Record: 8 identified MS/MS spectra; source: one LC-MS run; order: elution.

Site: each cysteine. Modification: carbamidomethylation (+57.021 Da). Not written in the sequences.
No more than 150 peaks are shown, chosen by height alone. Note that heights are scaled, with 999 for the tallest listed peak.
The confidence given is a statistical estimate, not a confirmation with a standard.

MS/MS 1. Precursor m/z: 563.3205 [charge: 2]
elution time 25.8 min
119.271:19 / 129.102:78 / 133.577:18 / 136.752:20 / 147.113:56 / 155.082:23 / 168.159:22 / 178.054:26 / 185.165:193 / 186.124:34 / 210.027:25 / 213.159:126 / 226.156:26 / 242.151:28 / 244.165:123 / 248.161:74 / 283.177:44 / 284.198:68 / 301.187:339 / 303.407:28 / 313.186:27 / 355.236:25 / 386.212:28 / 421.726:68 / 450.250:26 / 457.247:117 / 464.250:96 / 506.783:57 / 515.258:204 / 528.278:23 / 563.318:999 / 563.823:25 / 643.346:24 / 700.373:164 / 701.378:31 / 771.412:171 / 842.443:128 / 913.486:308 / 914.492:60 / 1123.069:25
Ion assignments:
| m/z | ion |
|---|---|
| 515.258 | y5 |
| 643.346 | y6 +K |
| 700.373 | y7 +G |
| 771.412 | y8 +A |
| 386.212 | y8^2+ |
| 842.443 | y9 +A |
| 421.726 | y9^2+ |
| 913.486 | y10 +A |
| 457.247 | y10^2+ |
| 506.783 | y11^2+ +V |
| 213.159 | b2 +IV |
| 284.198 | b3 +A |
| 355.236 | b4 +A |
| 185.165 | a2 |
| 155.082 | internal PG |
| 186.124 | internal GK |
| 226.156 | internal KP |
| 242.151 | internal VAA |
| 283.177 | internal GKP |
| 313.186 | internal VAAA |
| 701.378 | y7 13C |
| 914.492 | y10 13C |
Possible sequences: {"IVAAAGKPGGER": "99%"}
Elemental formula: C48H84N16O15 | Bonds covered: 7 of 11 | Precursor neutral mass: 1124.626 Da

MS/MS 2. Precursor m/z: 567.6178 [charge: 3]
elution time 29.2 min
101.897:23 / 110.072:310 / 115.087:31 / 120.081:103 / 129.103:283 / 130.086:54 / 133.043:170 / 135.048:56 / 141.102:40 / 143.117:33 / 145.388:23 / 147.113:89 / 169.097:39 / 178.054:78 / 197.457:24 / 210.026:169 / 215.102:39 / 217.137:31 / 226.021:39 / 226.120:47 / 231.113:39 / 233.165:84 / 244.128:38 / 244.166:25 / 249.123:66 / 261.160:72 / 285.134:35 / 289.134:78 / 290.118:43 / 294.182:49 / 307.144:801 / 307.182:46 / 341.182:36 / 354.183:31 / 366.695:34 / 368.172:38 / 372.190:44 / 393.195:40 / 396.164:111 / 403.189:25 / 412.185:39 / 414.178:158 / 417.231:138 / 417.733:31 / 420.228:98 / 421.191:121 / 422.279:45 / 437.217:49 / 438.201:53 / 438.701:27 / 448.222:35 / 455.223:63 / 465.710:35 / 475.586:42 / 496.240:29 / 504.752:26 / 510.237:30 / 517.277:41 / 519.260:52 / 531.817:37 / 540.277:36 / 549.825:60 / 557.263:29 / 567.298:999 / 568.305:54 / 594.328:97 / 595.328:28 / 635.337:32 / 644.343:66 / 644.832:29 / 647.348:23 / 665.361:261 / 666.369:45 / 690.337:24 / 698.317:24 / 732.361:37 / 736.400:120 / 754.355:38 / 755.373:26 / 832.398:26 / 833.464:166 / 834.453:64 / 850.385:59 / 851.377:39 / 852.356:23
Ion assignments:
| m/z | ion |
|---|---|
| 147.113 | y1 +K |
| 294.182 | y2 +F |
| 422.279 | y3 +K |
| 594.328 | y5 +GD |
| 665.361 | y6 +A |
| 736.400 | y7 +A |
| 833.464 | y8 +P |
| 417.231 | y8^2+ |
| 644.343 | y12^2+ |
| 475.586 | y13^3+ +H |
| 414.178 | b3 +EFH |
| 754.355 | b6 +PDK |
| 129.103 | y1-H2O |
| 130.086 | y1-NH3 |
| 647.348 | y6-H2O |
| 635.337 | y12-H2O^2+ |
| 396.164 | b3-H2O |
| 850.385 | b7-H2O |
| 851.377 | b7-NH3 |
| 510.237 | b9-NH3^2+ |
| 249.123 | a2 |
| 341.182 | internal PDK |
| 372.190 | internal AGDK |
| 412.185 | internal PAAGD |
| 448.222 | internal GDKF |
| 540.277 | internal PAAGDK |
| 110.072 | imm(H) |
| 120.081 | imm(F) |
| 417.733 | y8^2+ 13C |
| 595.328 | y5 13C |
| 666.369 | y6 13C |
Possible sequences: {"EFHPDKNPAAGDKFK": "99%"}
Elemental formula: C77H113N21O23 | Bonds covered: 10 of 14 | Precursor neutral mass: 1699.832 Da

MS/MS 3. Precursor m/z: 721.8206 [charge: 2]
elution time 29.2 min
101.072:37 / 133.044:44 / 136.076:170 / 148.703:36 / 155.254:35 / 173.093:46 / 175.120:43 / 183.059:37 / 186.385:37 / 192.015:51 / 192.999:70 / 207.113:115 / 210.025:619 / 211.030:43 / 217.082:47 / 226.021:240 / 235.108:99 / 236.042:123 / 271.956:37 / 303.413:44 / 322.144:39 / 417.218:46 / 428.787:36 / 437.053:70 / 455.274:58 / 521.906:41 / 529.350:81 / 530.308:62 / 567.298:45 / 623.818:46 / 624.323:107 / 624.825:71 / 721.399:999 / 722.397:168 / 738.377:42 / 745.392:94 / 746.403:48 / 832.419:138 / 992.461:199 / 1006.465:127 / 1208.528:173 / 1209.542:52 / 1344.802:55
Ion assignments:
| m/z | ion |
|---|---|
| 175.120 | y1 +R |
| 417.218 | y3 +QN |
| 530.308 | y4 +L |
| 745.392 | y6 +SQ |
| 832.419 | y7 +S |
| 992.461 | y8 +C |
| 1208.528 | y10 +SE |
| 235.108 | b2 +YA |
| 322.144 | b3 +S |
| 207.113 | a2 |
| 101.072 | imm(Q) |
| 133.044 | imm(C(cam)) |
| 136.076 | imm(Y) |
Possible sequences: {"YASECSSQLQNR": "99%"}
Elemental formula: C57H91N19O23S | Bonds covered: 8 of 11 | Precursor neutral mass: 1441.627 Da

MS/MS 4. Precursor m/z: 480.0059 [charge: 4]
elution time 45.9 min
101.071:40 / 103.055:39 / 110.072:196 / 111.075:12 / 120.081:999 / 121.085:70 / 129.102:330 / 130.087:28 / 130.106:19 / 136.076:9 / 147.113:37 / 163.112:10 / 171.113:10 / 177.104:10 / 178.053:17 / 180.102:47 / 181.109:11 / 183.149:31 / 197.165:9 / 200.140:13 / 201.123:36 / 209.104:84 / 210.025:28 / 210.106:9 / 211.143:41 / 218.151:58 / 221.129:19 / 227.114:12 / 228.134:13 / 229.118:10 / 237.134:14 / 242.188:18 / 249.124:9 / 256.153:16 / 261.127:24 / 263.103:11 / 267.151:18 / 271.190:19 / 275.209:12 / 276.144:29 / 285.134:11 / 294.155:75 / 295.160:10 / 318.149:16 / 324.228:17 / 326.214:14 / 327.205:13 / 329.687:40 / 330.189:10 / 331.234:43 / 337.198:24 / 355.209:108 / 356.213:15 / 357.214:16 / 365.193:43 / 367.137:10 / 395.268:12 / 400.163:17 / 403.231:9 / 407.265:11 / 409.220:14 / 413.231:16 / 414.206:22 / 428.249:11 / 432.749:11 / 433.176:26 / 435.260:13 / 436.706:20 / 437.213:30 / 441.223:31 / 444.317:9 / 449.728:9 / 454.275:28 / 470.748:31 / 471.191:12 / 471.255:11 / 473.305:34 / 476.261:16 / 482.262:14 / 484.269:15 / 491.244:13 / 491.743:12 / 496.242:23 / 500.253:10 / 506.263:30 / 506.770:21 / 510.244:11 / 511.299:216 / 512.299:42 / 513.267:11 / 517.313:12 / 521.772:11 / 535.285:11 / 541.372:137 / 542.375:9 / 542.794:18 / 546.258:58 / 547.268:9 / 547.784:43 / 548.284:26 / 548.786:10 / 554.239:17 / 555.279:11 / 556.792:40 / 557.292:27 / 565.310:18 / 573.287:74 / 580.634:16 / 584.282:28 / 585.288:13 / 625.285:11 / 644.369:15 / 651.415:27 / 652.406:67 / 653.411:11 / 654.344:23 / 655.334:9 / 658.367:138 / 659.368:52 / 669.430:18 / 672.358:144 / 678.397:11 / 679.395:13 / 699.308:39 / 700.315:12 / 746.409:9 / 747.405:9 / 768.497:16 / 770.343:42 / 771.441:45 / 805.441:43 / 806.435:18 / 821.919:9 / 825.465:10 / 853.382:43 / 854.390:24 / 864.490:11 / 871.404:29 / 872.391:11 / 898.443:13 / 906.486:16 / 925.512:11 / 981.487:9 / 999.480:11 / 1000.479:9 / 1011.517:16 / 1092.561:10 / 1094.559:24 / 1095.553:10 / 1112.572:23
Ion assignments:
| m/z | ion |
|---|---|
| 147.113 | y1 +K |
| 218.151 | y2 +A |
| 355.209 | y3 +H |
| 454.275 | y4 +V |
| 511.299 | y5 +G |
| 256.153 | y5^2+ |
| 658.367 | y6 +F |
| 329.687 | y6^2+ |
| 805.441 | y7 +F |
| 906.486 | y8 +T |
| 1092.561 | y10 +DA |
| 242.188 | b2 +LK |
| 357.214 | b3 +D |
| 678.397 | b6 +LAH |
| 825.465 | b7 +F |
| 413.231 | b7^2+ |
| 470.748 | b8^2+ +D |
| 1011.517 | b9 +A |
| 506.263 | b9^2+ |
| 1112.572 | b10 +T |
| 556.792 | b10^2+ |
| 129.102 | y1-H2O |
| 130.087 | y1-NH3 |
| 200.140 | y2-H2O |
| 201.123 | y2-NH3 |
| 337.198 | y3-H2O |
| 1094.559 | b10-H2O |
| 547.784 | b10-H2O^2+ |
| 181.109 | internal AH-CO |
| 209.104 | internal AH |
| 221.129 | internal TF-CO |
| 229.118 | internal DL |
| 237.134 | internal VH |
| 249.124 | internal TF |
| 263.103 | internal FD |
| 285.134 | internal HF |
| 294.155 | internal GVH |
| 365.193 | internal GVHA |
| 400.163 | internal HFD |
| 428.249 | internal KDLA |
| 437.213 | internal DLAH |
| 441.223 | internal FGVH |
| 110.072 | imm(H) |
| 120.081 | imm(F) |
| 111.075 | imm(H) 13C |
| 121.085 | imm(F) 13C |
| 130.106 | y1-H2O 13C |
| 210.106 | internal AH 13C |
| 295.160 | internal GVH 13C |
| 330.189 | y6^2+ 13C |
| 356.213 | y3 13C |
| 512.299 | y5 13C |
| 548.284 | b10-H2O^2+ 13C |
| 548.786 | b10-H2O^2+ 13C2 |
| 557.292 | b10^2+ 13C |
| 659.368 | y6 13C |
| 1095.553 | b10-H2O 13C |
Possible sequences: {"LKDLAHFDATFFGVHAK": "99%"}
Elemental formula: C91H133N23O23 | Bonds covered: 13 of 16 | Precursor neutral mass: 1915.994 Da
Likely interfering peptide: KSLEDVVQPIIAK (3+), giving y3 331.234, y4 444.317, y5 541.372, b5 573.287, y6 669.430, b6 672.358, y7 768.497

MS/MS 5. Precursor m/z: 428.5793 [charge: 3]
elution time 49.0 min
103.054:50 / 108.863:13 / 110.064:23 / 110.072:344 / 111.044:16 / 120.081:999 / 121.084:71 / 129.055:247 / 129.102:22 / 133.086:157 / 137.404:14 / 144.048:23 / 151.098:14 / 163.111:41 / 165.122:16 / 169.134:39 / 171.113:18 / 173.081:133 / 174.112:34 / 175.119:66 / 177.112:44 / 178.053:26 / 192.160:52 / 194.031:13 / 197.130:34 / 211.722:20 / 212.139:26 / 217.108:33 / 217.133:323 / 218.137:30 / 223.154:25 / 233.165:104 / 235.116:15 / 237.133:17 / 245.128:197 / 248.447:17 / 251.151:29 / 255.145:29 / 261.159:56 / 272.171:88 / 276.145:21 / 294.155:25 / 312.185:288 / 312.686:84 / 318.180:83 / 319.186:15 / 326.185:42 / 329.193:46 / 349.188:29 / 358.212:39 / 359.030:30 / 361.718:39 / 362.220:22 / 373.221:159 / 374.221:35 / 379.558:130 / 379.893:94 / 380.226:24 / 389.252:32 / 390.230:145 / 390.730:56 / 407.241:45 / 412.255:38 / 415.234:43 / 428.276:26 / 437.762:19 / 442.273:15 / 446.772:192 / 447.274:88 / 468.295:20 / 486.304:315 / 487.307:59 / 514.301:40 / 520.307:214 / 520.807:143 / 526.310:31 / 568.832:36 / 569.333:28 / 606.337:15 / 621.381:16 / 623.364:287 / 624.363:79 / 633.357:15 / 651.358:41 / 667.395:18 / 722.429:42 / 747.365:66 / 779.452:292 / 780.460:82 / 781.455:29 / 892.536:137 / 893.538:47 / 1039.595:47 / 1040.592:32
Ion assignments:
| m/z | ion |
|---|---|
| 175.119 | y1 +R |
| 272.171 | y2 +P |
| 373.221 | y3 +T |
| 486.304 | y4 +I |
| 623.364 | y5 +H |
| 312.185 | y5^2+ |
| 722.429 | y6 +V |
| 361.718 | y6^2+ |
| 779.452 | y7 +G |
| 390.230 | y7^2+ |
| 892.536 | y8 +L |
| 446.772 | y8^2+ |
| 1039.595 | y9 +F |
| 520.307 | y9^2+ |
| 568.832 | y10^2+ +P |
| 379.558 | y10^3+ |
| 245.128 | b2 +FP |
| 255.145 | y2-NH3 |
| 468.295 | y4-H2O |
| 606.337 | y5-NH3 |
| 437.762 | y8-H2O^2+ |
| 217.133 | a2 |
| 171.113 | internal LG |
| 223.154 | internal HI-CO |
| 233.165 | internal FL-CO |
| 237.133 | internal VH |
| 251.151 | internal HI |
| 261.159 | internal FL |
| 294.155 | internal GVH |
| 318.180 | internal FLG |
| 358.212 | internal PFL |
| 407.241 | internal LGVH |
| 415.234 | internal PFLG |
| 514.301 | internal PFLGV |
| 651.358 | internal PFLGVH |
| 110.072 | imm(H) |
| 120.081 | imm(F) |
| 121.084 | imm(F) 13C |
| 218.137 | a2 13C |
| 312.686 | y5^2+ 13C |
| 319.186 | internal FLG 13C |
| 362.220 | y6^2+ 13C |
| 374.221 | y3 13C |
| 379.893 | y10^3+ 13C |
| 380.226 | y10^3+ 13C2 |
| 390.730 | y7^2+ 13C |
| 447.274 | y8^2+ 13C |
| 487.307 | y4 13C |
| 520.807 | y9^2+ 13C |
| 569.333 | y10^2+ 13C |
| 624.363 | y5 13C |
| 780.460 | y7 13C |
| 893.538 | y8 13C |
| 1040.592 | y9 13C |
Possible sequences: {"FPFLGVHITPR": "95%"}
Elemental formula: C63H94N16O13 | Bonds covered: 10 of 10 | Precursor neutral mass: 1282.716 Da

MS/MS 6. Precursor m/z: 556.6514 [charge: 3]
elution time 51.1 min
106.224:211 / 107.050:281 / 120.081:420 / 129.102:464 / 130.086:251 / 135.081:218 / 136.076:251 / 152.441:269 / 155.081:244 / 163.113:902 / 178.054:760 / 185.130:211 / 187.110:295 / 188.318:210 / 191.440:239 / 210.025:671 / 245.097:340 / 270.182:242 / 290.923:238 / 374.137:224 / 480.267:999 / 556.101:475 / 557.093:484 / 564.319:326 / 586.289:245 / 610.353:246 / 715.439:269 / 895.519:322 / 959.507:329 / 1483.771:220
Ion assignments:
| m/z | ion |
|---|---|
| 715.439 | y6 |
| 480.267 | y8^2+ +PM[+15.9949] |
| 270.182 | b3 +VGI |
| 610.353 | b7 |
| 130.086 | y1-NH3 |
| 129.102 | a2 |
| 374.137 | internal PM[+15.9949]E |
| 586.289 | internal PM[+15.9949]EIV |
Possible sequences: {"VGIVSPGVPM[+15.9949]EIVLNK": "90%"}
Elemental formula: C75H130N18O22S | Bonds covered: 4 of 15 | Precursor neutral mass: 1666.932 Da

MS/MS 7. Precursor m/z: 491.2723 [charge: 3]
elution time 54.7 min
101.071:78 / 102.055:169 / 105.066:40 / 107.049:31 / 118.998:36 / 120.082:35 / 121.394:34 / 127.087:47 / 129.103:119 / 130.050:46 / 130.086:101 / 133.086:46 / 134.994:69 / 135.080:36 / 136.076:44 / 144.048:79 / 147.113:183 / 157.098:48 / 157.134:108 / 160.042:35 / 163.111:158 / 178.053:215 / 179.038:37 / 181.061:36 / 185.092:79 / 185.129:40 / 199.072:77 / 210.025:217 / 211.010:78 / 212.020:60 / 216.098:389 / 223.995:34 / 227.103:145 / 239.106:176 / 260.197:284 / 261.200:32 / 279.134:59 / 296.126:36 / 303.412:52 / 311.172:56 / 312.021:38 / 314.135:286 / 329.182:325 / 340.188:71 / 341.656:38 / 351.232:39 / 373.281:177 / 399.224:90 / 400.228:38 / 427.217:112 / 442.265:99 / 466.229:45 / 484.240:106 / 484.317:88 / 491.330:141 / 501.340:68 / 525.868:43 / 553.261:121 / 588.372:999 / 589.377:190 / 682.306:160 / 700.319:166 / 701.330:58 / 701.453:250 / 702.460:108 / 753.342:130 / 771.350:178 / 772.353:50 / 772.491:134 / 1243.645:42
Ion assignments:
| m/z | ion |
|---|---|
| 147.113 | y1 +K |
| 260.197 | y2 +L |
| 373.281 | y3 +L |
| 501.340 | y4 +Q |
| 588.372 | y5 +S |
| 701.453 | y6 +I |
| 351.232 | y6^2+ |
| 772.491 | y7 +A |
| 185.092 | b2 +SP |
| 314.135 | b3 +E |
| 427.217 | b4 +I |
| 484.240 | b5 +G |
| 700.319 | b7 +SE |
| 771.350 | b8 +A |
| 129.103 | y1-H2O |
| 130.086 | y1-NH3 |
| 484.317 | y4-NH3 |
| 442.265 | y8-H2O^2+ |
| 296.126 | b3-H2O |
| 466.229 | b5-H2O |
| 553.261 | b6-H2O |
| 682.306 | b7-H2O |
| 753.342 | b8-H2O |
| 157.098 | a2 |
| 399.224 | a4 |
| 157.134 | internal AI-CO |
| 185.129 | internal AI |
| 216.098 | internal SQ |
| 227.103 | internal PE |
| 311.172 | internal ISQ-H2O |
| 329.182 | internal ISQ |
| 340.188 | internal PEI |
| 101.071 | imm(Q) |
| 102.055 | imm(E) |
| 261.200 | y2 13C |
| 400.228 | a4 13C |
| 589.377 | y5 13C |
| 702.460 | y6 13C |
| 772.353 | b8 13C |
Possible sequences: {"SPEIGSEAISQLLK": "99%"}
Elemental formula: C64H110N16O23 | Bonds covered: 11 of 13 | Precursor neutral mass: 1470.795 Da

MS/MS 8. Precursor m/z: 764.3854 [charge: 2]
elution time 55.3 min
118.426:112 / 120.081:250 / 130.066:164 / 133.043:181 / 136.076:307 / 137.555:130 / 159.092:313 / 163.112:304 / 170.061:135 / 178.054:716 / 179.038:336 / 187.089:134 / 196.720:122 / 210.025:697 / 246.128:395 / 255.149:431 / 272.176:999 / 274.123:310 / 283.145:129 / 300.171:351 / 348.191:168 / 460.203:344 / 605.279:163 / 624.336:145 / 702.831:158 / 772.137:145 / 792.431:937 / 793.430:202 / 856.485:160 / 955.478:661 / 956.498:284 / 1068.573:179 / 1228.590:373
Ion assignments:
| m/z | ion |
|---|---|
| 348.191 | y3 +NSK |
| 624.336 | y5 +YL |
| 792.431 | y7 +PA |
| 955.478 | y8 +Y |
| 1068.573 | y9 +I |
| 1228.590 | y10 +C |
| 300.171 | b2 +WI |
| 460.203 | b3 +C |
| 272.176 | a2 |
| 246.128 | internal IC-CO |
| 274.123 | internal IC |
| 133.043 | imm(C(cam)) |
| 136.076 | imm(Y) |
| 159.092 | imm(W) |
| 793.430 | y7 13C |
Possible sequences: {"WICIYPAYLNSK": "99%"}
Elemental formula: C73H106N16O18S | Bonds covered: 6 of 11 | Precursor neutral mass: 1526.756 Da

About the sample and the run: Proteins were proteolysed with trypsin. How were the spectra acquired? On Q Exactive, using HCD.